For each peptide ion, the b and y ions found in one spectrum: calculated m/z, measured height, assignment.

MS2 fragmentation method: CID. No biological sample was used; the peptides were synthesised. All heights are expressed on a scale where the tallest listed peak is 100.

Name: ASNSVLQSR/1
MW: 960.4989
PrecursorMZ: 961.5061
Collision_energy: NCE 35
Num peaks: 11
360.151 23 b4+
390.210 20 y3+
459.220 38 b5+
503.294 51 y4+
572.304 34 b6+
602.362 66 y5+
689.394 100 y6+
700.362 28 b7+
787.394 24 b8+
803.437 56 y7+
890.469 19 y8+

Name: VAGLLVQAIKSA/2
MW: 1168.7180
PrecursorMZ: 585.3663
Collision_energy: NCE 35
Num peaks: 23
177.087 7 y2+
228.134 3 b3+
305.182 27 y3+
341.218 6 b4+
418.266 7 y4+
454.302 16 b5+
471.803 4 y9++
489.303 7 y5+
497.326 20 b10++
500.314 3 y10++
535.832 8 y11++
540.842 54 b11++
553.371 23 b6+
617.362 9 y6+
681.429 8 b7+
716.430 19 y7+
752.466 15 b8+
829.514 15 y8+
865.551 100 b9+
942.598 2 y9+
993.646 40 b10+
999.620 6 y10+
1080.678 1 b11+

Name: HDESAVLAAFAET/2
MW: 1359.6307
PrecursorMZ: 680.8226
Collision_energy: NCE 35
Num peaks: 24
249.108 6 y2+
320.145 10 y3+
376.682 1 b7++
382.136 1 b3+
412.201 4 b8++
447.719 15 b9++
467.214 39 y4+
469.168 1 b4+
521.254 36 b10++
538.251 32 y5+
540.205 9 b5+
556.772 76 b11++
609.288 30 y6+
621.293 100 b12++
639.273 35 b6+
722.372 24 y7+
752.357 36 b7+
821.440 16 y8+
823.394 63 b8+
892.477 2 y9+
894.432 96 b9+
1041.500 52 b10+
1112.537 31 b11+
1241.580 2 b12+

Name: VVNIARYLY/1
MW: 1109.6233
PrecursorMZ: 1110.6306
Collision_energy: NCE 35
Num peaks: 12
313.187 5 b3+
426.271 10 b4+
458.229 2 y3+
497.308 10 b5+
614.330 13 y4+
653.409 79 b6+
685.367 14 y5+
798.451 19 y6+
816.473 48 b7+
912.494 36 y7+
929.557 100 b8+
1011.562 4 y8+